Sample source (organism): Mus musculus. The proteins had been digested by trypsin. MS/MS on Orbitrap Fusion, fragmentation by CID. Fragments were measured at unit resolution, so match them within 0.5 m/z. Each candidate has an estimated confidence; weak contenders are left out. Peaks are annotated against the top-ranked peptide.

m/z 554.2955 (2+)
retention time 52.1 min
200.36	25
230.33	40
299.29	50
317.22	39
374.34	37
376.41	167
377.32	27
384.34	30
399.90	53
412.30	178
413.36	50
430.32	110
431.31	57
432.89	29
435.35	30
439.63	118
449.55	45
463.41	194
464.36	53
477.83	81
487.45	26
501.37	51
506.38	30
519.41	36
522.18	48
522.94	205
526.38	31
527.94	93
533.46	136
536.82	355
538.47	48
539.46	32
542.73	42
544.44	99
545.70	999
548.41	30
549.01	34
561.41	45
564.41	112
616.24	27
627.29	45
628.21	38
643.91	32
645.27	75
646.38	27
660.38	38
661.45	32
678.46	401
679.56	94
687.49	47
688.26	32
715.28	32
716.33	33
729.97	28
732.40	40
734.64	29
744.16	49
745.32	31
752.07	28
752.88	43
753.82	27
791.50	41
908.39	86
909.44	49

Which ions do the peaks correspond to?
* 545.70 = prec-H2O++
* 678.46 = y4+
* 463.41 = y2+
* 412.30 = b4-H2O+
* 376.41 = y1+
* 564.41 = y3+
* 430.32 = b4+
* 544.44 = b5+
* 679.56 = y4+ 13C
* 645.27 = b6+
* 464.36 = y2+ 13C
* 627.29 = b6-H2O+
* 791.50 = y5+
* 732.40 = b7+
* 317.22 = b3+
* 660.38 = y4-H2O+
* 715.28 = b7-NH3+
* 526.38 = b5-H2O+
* 646.38 = b6+ 13C
* 377.32 = y1+ 13C

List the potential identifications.
DNSINTSK[TMT6plex]
Certainty: near certain, 99%

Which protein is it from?
Versican core protein (Vcan, Q62059), residues 3337 to 3344 (shared; other genes: 1).

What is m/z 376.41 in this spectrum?
The peak at m/z 376.41 is the ion y1+, which here means the last residue (K), charge 1+.

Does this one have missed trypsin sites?
Zero missed sites.

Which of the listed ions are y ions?
y1, y2, y3, y4 and y5.